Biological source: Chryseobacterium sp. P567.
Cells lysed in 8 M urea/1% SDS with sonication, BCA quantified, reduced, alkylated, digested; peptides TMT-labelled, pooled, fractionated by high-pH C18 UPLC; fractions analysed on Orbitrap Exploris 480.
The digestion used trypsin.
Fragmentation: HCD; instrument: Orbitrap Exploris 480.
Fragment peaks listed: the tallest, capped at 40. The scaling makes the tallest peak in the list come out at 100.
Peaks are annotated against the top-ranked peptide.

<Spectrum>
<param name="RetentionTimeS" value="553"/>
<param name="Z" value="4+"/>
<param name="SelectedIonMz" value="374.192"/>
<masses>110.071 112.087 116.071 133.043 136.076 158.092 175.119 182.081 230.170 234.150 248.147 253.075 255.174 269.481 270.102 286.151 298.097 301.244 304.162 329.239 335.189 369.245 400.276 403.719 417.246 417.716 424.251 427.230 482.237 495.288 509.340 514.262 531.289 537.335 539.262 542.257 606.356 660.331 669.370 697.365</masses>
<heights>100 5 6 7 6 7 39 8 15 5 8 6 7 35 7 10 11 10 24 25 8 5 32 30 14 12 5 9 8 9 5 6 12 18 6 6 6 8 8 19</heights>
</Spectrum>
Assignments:
* 110.071 = immonium H
* 112.087 = immonium R-NH3
* 133.043 = immonium C(cam)
* 158.092 = y(1)-NH3
* 175.119 = y(1)
* 230.170 = intact tag
* 270.102 = int. HC(cam)-CO
* 286.151 = y(2)-H2O
* 298.097 = int. HC(cam)
* 301.244 = a(1)
* 304.162 = y(2)
* 329.239 = b(1)
* 400.276 = b(2)
* 417.246 = y(3)
* 417.716 = b(5)^2+
* 482.237 = b(6)^2+
* 509.340 = a(3)
* 514.262 = y(4)-NH3
* 531.289 = y(4)
* 537.335 = b(3)
* 539.262 = b(7)^2+
* 660.331 = y(5)
* 669.370 = a(4)
* 697.365 = b(4)
Candidates, best first:
1) (tmt)-VAHC(cam)HENLER	firm, 99%
Mods: a TMT 6/10/11-plex tag on the N-terminus and carbamidomethylation on C4; Elemental formula: C59[13C]4H101N20[15N]O19S; Calculated monoisotopic mass: 1492.7408 Da; Intensity explained: 72%; Backbone bonds with an ion: 9 of 9; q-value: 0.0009; Observed mass: 1492.739 Da